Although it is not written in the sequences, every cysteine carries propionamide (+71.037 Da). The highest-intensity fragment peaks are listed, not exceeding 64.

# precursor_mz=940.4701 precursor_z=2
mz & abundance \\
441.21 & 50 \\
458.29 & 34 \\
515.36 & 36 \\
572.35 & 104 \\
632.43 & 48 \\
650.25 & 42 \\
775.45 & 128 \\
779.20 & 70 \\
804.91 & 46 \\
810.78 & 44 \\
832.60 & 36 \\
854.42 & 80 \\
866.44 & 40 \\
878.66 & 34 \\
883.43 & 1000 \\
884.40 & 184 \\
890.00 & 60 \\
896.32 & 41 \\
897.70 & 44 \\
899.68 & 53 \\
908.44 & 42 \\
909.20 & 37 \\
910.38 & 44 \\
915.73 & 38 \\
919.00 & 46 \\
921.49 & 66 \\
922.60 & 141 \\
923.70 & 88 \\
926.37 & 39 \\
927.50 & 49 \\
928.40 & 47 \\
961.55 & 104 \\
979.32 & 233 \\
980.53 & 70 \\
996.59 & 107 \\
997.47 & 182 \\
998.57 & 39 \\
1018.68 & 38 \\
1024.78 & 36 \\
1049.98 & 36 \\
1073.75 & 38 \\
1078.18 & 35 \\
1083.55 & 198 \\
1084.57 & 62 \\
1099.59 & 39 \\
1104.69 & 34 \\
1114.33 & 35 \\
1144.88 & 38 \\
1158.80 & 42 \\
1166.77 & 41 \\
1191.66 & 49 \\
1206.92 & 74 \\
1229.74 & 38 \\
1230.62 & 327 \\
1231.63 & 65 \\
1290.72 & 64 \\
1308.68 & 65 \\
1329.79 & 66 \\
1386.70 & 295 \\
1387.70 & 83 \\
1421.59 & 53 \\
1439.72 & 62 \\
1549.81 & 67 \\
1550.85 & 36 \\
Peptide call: TASAYGVM(+15.99)SIPTLMFFK (confidence 99%)
Elemental formula: C87H134N18O24S2
Calculated monoisotopic mass: 1878.9260 Da
Precursor mass error: -0.2 ppm
Neutral mass: 1878.926 Da
Order not fixed by the main ion series: S3-A4, P11-L13, F15-K17
Fragment ions:
441.21 y3
572.35 y4
883.43 y7
996.59 y8
1083.55 y9
1230.62 y10
1329.79 y11
1386.70 y12
1549.81 y13
775.45 y13(2+)
854.42 y15(2+)
890.00 y16(2+)
650.25 b7
997.47 b10
1308.68 b13
1439.72 b14
632.43 b7-18
1290.72 b13-18
998.57 b10+i
1084.57 y9+i
1231.63 y10+i
1387.70 y12+i
1550.85 y13+i

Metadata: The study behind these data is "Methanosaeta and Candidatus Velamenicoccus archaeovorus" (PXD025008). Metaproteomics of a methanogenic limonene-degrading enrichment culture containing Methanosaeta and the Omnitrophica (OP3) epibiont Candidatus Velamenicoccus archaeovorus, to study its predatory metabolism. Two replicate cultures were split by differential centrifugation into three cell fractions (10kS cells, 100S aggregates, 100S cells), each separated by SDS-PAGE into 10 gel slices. Recorded for this sample: run type: fraction series; organism: Methanosaeta and Candidatus Velamenicoccus archaeovorus (enrichment culture); material: cells; medium: methanogenic medium with limonene as carbon source; fraction: gel slice 10. The enzyme used for digestion was trypsin. Fragment spectra were generated by CID and measured on LTQ Orbitrap Velos. Low-resolution MS/MS; allow 0.5 m/z on fragment masses.